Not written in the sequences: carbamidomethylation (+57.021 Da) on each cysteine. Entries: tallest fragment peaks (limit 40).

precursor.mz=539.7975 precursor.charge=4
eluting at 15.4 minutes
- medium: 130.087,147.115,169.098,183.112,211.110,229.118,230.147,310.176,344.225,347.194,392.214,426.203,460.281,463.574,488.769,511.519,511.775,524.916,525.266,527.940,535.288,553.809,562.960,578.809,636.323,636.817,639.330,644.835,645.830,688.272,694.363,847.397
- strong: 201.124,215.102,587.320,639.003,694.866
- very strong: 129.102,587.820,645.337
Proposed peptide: no reliable match
Measured neutral mass: 2155.161 Da

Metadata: Digestion was done with trypsin. The experiment used HCD for fragmentation.